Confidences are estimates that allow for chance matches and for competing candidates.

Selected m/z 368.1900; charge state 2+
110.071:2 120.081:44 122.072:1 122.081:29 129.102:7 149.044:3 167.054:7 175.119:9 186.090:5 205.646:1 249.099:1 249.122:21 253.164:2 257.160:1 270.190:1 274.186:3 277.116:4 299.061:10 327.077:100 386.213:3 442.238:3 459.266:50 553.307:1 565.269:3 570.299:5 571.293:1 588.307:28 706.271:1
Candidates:
1. FEGQVR (high)
PTMs: none
Molecular formula: C32H50N10O10
Share of listed intensity explained: 48%
Cleavages seen: 4 of 5
Source protein: Menin (MEN1, O00255)
Residues: 447-452
Species: Homo sapiens
Explained peaks: 120.081 [imm. F] | 175.119 [y1] | 249.122 [a2] | 257.160 [y2-NH3] | 274.186 [y2] | 277.116 [b2] | 442.238 [y4-NH3] | 459.266 [y4] | 570.299 [y5-H2O] | 588.307 [y5]

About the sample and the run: The sample was sourced from Homo sapiens. Protein digestion was performed with trypsin. Fragmentation was done with HCD.